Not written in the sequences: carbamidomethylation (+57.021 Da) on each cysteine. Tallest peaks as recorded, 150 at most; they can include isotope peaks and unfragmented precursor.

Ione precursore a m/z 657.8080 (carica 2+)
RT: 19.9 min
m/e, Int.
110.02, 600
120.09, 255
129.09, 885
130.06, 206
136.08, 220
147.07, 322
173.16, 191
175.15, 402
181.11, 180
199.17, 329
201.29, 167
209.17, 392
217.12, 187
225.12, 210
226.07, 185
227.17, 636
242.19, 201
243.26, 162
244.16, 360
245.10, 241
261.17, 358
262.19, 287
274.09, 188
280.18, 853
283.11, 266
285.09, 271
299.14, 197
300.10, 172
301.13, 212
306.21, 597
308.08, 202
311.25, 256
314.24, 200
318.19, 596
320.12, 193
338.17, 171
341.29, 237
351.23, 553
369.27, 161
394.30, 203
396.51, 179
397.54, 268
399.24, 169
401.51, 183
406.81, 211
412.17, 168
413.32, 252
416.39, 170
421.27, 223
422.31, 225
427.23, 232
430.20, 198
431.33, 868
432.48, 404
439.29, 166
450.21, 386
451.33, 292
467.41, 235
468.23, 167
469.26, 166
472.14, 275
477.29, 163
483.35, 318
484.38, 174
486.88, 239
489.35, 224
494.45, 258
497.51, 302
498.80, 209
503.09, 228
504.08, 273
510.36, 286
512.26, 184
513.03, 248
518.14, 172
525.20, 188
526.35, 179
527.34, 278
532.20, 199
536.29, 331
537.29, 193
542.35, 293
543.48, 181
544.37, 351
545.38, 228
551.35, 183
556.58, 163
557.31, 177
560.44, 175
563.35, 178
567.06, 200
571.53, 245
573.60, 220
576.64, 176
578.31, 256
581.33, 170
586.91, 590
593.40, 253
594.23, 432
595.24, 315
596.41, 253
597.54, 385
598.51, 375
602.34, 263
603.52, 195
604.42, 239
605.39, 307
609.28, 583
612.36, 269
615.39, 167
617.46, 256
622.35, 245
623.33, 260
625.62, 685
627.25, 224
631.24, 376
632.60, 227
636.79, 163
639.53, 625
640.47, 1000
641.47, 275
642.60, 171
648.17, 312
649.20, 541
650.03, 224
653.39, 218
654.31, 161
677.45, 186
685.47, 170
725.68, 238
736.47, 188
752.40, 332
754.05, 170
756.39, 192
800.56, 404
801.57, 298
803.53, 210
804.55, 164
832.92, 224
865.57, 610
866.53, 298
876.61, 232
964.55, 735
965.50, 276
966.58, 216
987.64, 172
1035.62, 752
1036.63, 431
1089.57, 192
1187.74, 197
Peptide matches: {"AAHAVLTDDDMR": "near certain, 99%"}
Modifications: none | Molecular formula: C53H87N17O20S | Calculated mass: 1313.6034 Da | Mass error: -1.5 ppm | Bonds covered: 9 of 11 | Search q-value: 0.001 | Protein's organism: Toxoplasma gondii | Order not shown by the fragments: T7-D8
Peak annotations: b3 280.18, y9 1035.62, y8 964.55, y7 865.57, imm. H 110.02, y2 306.21, y10++ 586.91, b4 351.23, precursor-H2O++ 649.20, y9 iso1 1036.63, y1 175.15, b5 450.21, y6 752.40, y4 536.29, y7 iso1 866.53, y8 iso1 965.50, a5 422.31, y3 421.27, b6 563.35

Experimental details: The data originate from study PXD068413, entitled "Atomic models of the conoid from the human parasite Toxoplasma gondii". The sample analysed here came from Toxoplasma gondii. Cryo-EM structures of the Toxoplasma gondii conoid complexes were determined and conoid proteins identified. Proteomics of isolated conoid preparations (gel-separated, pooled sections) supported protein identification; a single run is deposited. Proteins were subjected to digestion with trypsin. Instrument = Orbitrap Eclipse. Fragment masses are of low resolution, good to about 0.5 m/z.